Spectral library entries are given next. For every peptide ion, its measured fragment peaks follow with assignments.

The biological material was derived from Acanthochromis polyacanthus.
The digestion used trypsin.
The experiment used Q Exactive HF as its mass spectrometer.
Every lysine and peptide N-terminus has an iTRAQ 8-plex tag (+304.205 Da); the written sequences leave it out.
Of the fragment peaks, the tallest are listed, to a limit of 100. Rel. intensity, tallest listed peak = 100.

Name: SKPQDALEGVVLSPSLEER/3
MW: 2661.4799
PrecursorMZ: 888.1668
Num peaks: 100
110.071 39
112.087 3 imm R-NH3
136.075 4
139.086 24
141.092 7
141.103 19
143.100 41
145.110 44
147.108 29
149.116 24
157.097 10 internal GV
161.110 15
162.094 3
165.117 11
175.086 9
175.119 63 y1
185.092 3 internal SP
201.183 100
203.184 17
205.190 47
219.194 75
221.195 13
223.201 28
226.118 11 internal PQ
246.155 8
286.142 4
304.161 53 y2
305.209 31 tag ion
323.221 4
341.146 17 internal PQD
362.230 3
374.233 14
376.246 12
380.224 8
388.282 7
392.242 27 b1
409.266 4
412.182 11 internal PQDA
412.773 22 b2 2+
433.204 4 y3
451.314 13
461.297 4 b3 2+
481.260 10
503.310 9
520.337 17
523.318 17
525.333 4 b4 2+
562.787 4
582.346 8
582.843 70 b5 2+
606.362 16
609.298 3
617.864 3
618.360 35 b6 2+
622.384 32
624.360 7
633.317 7 y5
654.312 4 internal PQDALE
660.906 11
674.904 27 b7 2+
713.350 12 y6-NH3
730.372 72 y6
739.426 27 b8 2+
759.443 18
767.935 45 b9 2+
795.359 9
800.381 8 y7-NH3
803.477 14
806.527 14 b2-H2O
817.401 92 y7
817.972 21
824.540 20 b2
860.477 14
867.001 21 b11 2+
930.490 90 y8
946.486 8
1017.542 7
1029.556 90 y9
1044.584 3
1128.621 16 y10
1130.615 7
1164.676 7 b5
1173.628 8
1179.643 15
1180.619 4
1185.649 72 y11
1193.498 4
1223.633 7
1235.715 4 b6
1296.676 7 y12-H2O
1314.690 36 y12
1329.728 4
1379.564 9
1427.811 14
1428.765 10
1478.618 4
1498.810 23 y14
1838.966 16 y17
1840.944 8
2054.020 4
Chance of being right: 99%